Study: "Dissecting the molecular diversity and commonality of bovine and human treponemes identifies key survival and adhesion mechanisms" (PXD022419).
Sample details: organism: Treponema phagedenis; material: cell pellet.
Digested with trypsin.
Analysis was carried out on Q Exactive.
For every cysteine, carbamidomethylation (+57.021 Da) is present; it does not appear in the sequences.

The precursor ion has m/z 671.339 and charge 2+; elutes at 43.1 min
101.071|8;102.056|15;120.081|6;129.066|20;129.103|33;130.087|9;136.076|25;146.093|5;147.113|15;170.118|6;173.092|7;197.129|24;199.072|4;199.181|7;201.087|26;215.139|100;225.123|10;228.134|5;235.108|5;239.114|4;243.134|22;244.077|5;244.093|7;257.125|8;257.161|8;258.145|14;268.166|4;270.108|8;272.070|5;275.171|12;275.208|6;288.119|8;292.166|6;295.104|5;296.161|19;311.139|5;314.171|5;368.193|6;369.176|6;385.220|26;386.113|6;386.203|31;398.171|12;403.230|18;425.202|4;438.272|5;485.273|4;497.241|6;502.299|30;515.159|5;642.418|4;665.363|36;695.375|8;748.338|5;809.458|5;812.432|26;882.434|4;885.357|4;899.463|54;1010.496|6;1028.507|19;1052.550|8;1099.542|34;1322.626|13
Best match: EIAESFYVQQK
Confidence: confident, 99%
Backbone bonds with an ion: 9 of 10; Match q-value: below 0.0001; Source protein: Pseudouridine-5'-phosphate glycosidase (yeiN, A0A0B7GQT0); Order not shown by the fragments: E1-I2
Peak assignments: {"101.071": "imm(Q)", "102.056": "a1", "120.081": "imm(F)", "129.103": "y1-H2O", "130.087": "y1-NH3", "136.076": "imm(Y)", "147.113": "y1", "173.092": "internal-AE-CO", "201.087": "internal-AE", "215.139": "a2", "225.123": "b2-H2O", "228.134": "internal-VQ", "235.108": "internal-SF", "243.134": "b2", "257.125": "internal-QQ", "257.161": "y2-H2O", "258.145": "y2-NH3", "270.108": "internal-AES-H2O", "275.171": "y2", "288.119": "internal-AES", "296.161": "b3-H2O", "311.139": "internal-FY", "314.171": "b3", "385.220": "y3-H2O", "386.203": "y3-NH3", "398.171": "internal-SFY", "403.230": "y3", "425.202": "b4-H2O", "485.273": "y4-NH3", "497.241": "internal-SFYV", "502.299": "y4", "665.363": "y5", "812.432": "y6", "882.434": "y7-NH3", "899.463": "y7", "1010.496": "y8-H2O", "1028.507": "y8", "1099.542": "y9"}